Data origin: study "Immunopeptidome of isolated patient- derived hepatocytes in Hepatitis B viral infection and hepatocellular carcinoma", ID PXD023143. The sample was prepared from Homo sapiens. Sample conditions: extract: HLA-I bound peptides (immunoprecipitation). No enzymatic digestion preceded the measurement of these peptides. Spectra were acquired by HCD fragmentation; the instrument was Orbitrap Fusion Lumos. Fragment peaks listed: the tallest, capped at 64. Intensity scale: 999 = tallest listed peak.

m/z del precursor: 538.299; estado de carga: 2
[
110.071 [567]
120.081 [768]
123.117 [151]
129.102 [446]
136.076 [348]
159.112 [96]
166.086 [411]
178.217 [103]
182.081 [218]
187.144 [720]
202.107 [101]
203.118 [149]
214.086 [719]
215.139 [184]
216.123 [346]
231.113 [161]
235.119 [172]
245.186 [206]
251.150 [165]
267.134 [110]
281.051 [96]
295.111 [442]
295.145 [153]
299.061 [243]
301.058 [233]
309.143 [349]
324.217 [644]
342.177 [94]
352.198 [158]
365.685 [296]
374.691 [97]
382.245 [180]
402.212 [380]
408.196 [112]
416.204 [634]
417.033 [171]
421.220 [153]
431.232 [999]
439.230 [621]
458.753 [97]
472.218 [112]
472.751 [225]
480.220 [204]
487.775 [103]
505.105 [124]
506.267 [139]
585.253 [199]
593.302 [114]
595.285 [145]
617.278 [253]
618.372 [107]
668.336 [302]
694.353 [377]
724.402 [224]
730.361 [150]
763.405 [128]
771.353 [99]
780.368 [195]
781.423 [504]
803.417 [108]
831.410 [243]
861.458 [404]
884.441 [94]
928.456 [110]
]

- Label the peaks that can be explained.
  245.186 y2 | 382.245 y3 | 724.402 y6 | 861.458 y7 | 431.232 y7^2+ | 487.775 y8^2+ | 215.139 b2 | 352.198 b3 | 595.285 b5 | 694.353 b6 | 831.410 b7 | 416.204 b7^2+ | 472.751 b8^2+ | 187.144 a2 | 803.417 a7 | 480.220 internal HDQV | 110.071 imm H

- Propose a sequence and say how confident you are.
  TLHDQVHLL (confidence 99%)

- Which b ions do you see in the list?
  b2, b3, b5, b6, b7 and b8.

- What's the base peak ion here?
  The peak at m/z 431.232 is assigned to y7^2+, which represents the last 7 residues (HDQVHLL), charge 2+.

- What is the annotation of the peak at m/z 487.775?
  The peak at m/z 487.775 is assigned to y8^2+, which represents the last 8 residues (LHDQVHLL), charge 2+.

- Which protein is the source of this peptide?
  Estrogen receptor (ESR1, P03372), residues 371 to 379.